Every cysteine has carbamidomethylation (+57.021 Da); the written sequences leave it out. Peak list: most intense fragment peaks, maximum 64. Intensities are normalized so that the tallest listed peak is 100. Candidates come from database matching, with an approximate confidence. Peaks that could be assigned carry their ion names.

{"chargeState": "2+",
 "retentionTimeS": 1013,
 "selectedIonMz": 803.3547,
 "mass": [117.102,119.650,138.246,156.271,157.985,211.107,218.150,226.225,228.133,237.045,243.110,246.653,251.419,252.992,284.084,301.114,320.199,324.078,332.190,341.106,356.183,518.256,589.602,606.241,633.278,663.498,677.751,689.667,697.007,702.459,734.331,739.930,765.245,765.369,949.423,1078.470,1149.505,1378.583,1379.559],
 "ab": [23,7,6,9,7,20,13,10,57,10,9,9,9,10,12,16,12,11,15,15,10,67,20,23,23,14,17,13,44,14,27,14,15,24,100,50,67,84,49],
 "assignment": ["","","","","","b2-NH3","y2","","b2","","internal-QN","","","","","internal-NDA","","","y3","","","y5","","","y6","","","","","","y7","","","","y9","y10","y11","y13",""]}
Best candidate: VQNDAESQTDGENAK
Probability: 0.99
Modifications: none; Bonds covered: 9 of 14; Protein match: Nitric oxide synthase 1 (MEDL_64768, A0A8S3VI22); Position in protein: 182-196; Organism: Mytilus edulis; Measured neutral mass: 1604.695 Da; Order not fixed by the main ion series: V1-Q2, N3-D4, S7-Q8, G11-E12, A14-K15

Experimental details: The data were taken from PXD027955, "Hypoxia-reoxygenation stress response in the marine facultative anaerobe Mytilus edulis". Sample: Mytilus edulis. Experimental condition: material: digestive gland mitochondria; extract: phosphoprotein enrichment; treatment: normoxic control. The protease here was trypsin. Instrument | Q Exactive.